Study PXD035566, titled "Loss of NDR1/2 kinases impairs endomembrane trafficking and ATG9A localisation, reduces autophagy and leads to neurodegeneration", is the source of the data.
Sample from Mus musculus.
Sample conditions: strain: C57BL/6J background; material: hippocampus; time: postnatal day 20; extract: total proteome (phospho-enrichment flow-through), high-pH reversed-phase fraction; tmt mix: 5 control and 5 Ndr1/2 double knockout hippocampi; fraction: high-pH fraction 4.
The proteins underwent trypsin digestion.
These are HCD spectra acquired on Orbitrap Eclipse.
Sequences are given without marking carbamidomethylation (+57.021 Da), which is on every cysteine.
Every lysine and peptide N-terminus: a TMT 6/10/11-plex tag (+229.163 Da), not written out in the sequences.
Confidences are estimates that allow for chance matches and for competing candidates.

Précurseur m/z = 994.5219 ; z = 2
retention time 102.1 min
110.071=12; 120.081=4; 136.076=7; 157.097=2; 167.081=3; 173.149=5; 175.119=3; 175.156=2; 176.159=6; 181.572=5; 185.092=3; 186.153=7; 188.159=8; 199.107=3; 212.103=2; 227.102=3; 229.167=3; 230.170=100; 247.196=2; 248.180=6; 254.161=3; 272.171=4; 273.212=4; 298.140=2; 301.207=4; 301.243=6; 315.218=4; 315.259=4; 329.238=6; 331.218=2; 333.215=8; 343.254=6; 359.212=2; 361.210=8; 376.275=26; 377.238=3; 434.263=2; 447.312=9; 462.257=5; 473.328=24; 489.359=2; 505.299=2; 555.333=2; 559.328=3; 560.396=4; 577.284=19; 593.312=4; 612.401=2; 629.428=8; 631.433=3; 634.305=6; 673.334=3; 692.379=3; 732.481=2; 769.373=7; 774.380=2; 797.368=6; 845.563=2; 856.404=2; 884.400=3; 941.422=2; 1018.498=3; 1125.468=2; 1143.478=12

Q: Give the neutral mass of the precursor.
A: It comes to 1987.029 Da, via (m/z − 1.00728) × 2.

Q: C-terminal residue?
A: Lysine [K].

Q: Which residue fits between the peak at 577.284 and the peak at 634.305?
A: The spacing comes out at 57.021. That corresponds to glycine (G), residue mass 57.021.

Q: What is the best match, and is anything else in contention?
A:
1. MTDGYSGSDLTALAK (prob. 99%)

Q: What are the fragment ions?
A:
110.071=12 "?"; 120.081=4 "?"; 136.076=7 "Y immonium"; 157.097=2 "?"; 167.081=3 "?"; 173.149=5 "?"; 175.119=3 "?"; 175.156=2 "?"; 176.159=6 "?"; 181.572=5 "?"; 185.092=3 "?"; 186.153=7 "?"; 188.159=8 "?"; 199.107=3 "?"; 212.103=2 "?"; 227.102=3 "?"; 229.167=3 "?"; 230.170=100 "intact tag"; 247.196=2 "?"; 248.180=6 "?"; 254.161=3 "?"; 272.171=4 "?"; 273.212=4 "?"; 298.140=2 "?"; 301.207=4 "?"; 301.243=6 "?"; 315.218=4 "?"; 315.259=4 "?"; 329.238=6 "?"; 331.218=2 "?"; 333.215=8 "a1"; 343.254=6 "?"; 359.212=2 "?"; 361.210=8 "b1"; 376.275=26 "y1"; 377.238=3 "?"; 434.263=2 "a2"; 447.312=9 "y2"; 462.257=5 "b2"; 473.328=24 "?"; 489.359=2 "?"; 505.299=2 "?"; 555.333=2 "?"; 559.328=3 "?"; 560.396=4 "y3"; 577.284=19 "b3"; 593.312=4 "?"; 612.401=2 "?"; 629.428=8 "?"; 631.433=3 "y4"; 634.305=6 "b4"; 673.334=3 "?"; 692.379=3 "?"; 732.481=2 "y5"; 769.373=7 "a5"; 774.380=2 "?"; 797.368=6 "b5"; 845.563=2 "y6"; 856.404=2 "a6"; 884.400=3 "b6"; 941.422=2 "b7"; 1018.498=3 "?"; 1125.468=2 "b9-H2O"; 1143.478=12 "b9"

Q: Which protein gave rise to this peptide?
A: Spastin (Spast, Q9QYY8), residues 538 to 552.

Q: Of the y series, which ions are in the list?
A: y1, y2, y3, y4, y5 and y6.

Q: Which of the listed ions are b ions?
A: b1, b2, b3, b4, b5, b6, b7 and b9.

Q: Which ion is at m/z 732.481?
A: Identity of m/z 732.481: y5 - the last 5 residues (TALAK), charge 1+.